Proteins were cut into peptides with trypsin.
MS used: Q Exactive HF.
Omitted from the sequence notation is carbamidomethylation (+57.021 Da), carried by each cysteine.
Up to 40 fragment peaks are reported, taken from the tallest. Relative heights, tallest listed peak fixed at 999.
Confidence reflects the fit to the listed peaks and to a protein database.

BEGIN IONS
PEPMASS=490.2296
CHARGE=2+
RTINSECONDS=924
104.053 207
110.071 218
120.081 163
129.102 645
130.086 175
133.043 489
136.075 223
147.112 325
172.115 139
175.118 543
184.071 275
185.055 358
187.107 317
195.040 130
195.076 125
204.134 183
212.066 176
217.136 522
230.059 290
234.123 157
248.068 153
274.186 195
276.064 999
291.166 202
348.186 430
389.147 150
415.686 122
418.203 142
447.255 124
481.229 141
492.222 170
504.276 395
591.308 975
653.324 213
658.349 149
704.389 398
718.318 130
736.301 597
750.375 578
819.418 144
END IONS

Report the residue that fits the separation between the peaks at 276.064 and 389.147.
The residue mass of leucine or isoleucine (L/I) is 113.084, which matches the gap of 113.083.

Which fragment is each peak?
b2 = 276.064 | y7 = 591.308 | y1-H2O = 129.102 | a1 = 133.043 | y4 = 348.186 | y8 = 704.389 | y6 = 504.276 | y1 = 147.112 | y2-NH3 = 187.107 | y3 = 291.166 | y2 = 204.134 | y1-NH3 = 130.086 | a2 = 248.068 | b3 = 389.147 | y9 = 819.418 | y5 = 447.255

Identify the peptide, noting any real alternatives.
CDISGVGSGK
Match confidence: 99%

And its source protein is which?
Uncharacterized protein LOC116298327 (LOC116298327, A0A6P8ICA5, Actinia tenebrosa), residues 93 to 102.